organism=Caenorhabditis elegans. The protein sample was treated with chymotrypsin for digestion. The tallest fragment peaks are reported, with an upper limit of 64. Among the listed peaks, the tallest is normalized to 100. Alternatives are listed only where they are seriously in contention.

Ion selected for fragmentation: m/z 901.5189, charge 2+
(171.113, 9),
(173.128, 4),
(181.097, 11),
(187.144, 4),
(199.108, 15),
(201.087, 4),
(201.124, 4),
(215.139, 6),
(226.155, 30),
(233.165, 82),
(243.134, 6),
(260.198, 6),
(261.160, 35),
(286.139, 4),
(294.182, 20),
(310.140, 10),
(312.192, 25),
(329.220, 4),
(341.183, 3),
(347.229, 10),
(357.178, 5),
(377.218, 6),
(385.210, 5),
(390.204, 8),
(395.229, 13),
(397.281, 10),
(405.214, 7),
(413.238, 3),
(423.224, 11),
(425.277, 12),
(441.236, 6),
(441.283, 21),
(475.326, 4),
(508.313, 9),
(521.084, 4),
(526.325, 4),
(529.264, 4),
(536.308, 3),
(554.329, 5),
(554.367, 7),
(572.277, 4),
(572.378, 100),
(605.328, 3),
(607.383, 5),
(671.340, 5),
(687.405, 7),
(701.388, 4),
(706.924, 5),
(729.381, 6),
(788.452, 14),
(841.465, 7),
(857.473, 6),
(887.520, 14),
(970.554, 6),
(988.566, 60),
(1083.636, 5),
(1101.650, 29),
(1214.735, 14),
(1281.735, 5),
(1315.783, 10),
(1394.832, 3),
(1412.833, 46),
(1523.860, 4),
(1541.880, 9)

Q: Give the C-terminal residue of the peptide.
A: Leucine or isoleucine, L/I.

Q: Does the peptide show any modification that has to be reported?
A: No modifications to list.

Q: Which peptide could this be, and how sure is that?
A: FIEPTLITVTDPKSKL [99%]

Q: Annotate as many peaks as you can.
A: 260.198 y2; 347.229 y3; 475.326 y4; 572.378 y5; 687.405 y6; 788.452 y7; 887.520 y8; 988.566 y9; 1101.650 y10; 1214.735 y11; 1315.783 y12; 1412.833 y13; 706.924 y13++; 1541.880 y14; 261.160 b2; 390.204 b3; 701.388 b6; 329.220 y3-H2O; 554.367 y5-H2O; 970.554 y9-H2O; 1083.636 y10-H2O; 1394.832 y13-H2O; 1523.860 y14-H2O; 233.165 a2; 171.113 internal-PT-CO; 173.128 internal-TV-CO; 181.097 internal-PT-H2O; 187.144 internal-TL-CO; 199.108 internal-PT; 201.124 internal-TV; 215.139 internal-TL; 226.155 internal-PK; 243.134 internal-IE; 294.182 internal-PTL-H2O; 312.192 internal-PTL; 341.183 internal-DPK; 425.277 internal-PTLI; 441.236 internal-IEPT; 441.283 internal-PKSK; 526.325 internal-PTLIT